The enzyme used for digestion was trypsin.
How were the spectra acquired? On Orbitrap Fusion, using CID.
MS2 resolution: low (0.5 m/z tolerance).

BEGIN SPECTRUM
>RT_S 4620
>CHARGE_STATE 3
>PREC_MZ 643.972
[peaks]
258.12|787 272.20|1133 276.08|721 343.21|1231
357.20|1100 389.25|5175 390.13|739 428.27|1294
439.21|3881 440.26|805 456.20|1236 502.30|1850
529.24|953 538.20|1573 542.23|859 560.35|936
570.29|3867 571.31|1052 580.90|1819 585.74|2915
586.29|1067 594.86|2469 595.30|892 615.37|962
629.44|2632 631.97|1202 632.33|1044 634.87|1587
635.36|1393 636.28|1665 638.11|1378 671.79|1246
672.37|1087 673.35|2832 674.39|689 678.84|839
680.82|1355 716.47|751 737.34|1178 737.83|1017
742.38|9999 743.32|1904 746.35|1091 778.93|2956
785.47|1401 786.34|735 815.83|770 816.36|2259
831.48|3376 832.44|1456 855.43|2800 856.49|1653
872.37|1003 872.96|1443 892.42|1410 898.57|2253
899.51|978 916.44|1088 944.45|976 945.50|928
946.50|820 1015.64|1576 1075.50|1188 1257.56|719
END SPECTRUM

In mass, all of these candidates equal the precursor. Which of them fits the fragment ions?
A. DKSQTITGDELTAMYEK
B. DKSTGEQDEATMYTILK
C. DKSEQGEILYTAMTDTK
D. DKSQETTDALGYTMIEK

Option A, DKSQTITGDELTAMYEK. Counting the matched b and y ions gives 18 for A, 3 for B, 4 for C and 5 for D.

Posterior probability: 99%
Fragment ions:
258.12: y2-H2O+
276.08: y2+
428.27: y7++
439.21: y3+
440.26: y3+ M+1
529.24: b10-H2O++
538.20: b10++
542.23: b5-H2O+
560.35: b5+
570.29: y4+
571.31: y4+ M+1
594.86: b11++
629.44: y11++
636.28: b12-H2O++
638.11: prec-H2O+++
673.35: b6+
674.39: b6+ M+1
680.82: b13++
737.34: b14-H2O++
742.38: y6+
743.32: y6+ M+1
746.35: b14++
831.48: b8+
832.44: b8+ M+1
855.43: y7+
856.49: y7+ M+1
892.42: b16++
1075.50: b10+
1257.56: y11+